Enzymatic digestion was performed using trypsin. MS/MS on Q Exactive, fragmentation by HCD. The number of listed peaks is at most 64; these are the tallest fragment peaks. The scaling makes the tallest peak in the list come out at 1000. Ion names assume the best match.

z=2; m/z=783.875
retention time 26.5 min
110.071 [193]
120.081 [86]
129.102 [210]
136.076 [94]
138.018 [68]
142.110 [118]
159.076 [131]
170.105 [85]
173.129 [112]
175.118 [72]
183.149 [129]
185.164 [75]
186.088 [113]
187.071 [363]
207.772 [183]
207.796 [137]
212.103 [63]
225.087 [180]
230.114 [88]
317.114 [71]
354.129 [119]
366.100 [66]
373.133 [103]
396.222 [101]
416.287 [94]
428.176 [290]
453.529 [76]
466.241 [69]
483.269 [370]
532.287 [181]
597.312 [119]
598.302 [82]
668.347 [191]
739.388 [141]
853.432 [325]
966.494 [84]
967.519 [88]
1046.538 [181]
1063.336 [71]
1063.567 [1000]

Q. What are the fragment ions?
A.
y(2) +PN: 230.11
y(4) +PR: 483.27
y(5) +N: 597.31
y(6) +A: 668.35
y(7) +A: 739.39
y(8) +N: 853.43
y(10) +PL: 1063.57
y(10)++: 532.29
b(2) +GE: 187.07
b(4) +EG: 373.13
y(2)-H2O: 212.10
y(4)-NH3: 466.24
y(10)-NH3: 1046.54
a(2): 159.08
int NA: 186.09
int PLNA: 396.22

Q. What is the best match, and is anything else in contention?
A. GEEGMPLNAANPRPN
Match probability: 99%

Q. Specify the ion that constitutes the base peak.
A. The peak at m/z 1063.567 is assigned to y(10), which represents the last 10 residues (PLNAANPRPN), charge 1+.

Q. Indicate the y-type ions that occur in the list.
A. y2, y4, y5, y6, y7, y8 and y10.

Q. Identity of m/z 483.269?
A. At m/z 483.269: y(4), corresponding to the last 4 residues (PRPN), charge 1+.

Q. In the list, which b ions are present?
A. b2 and b4.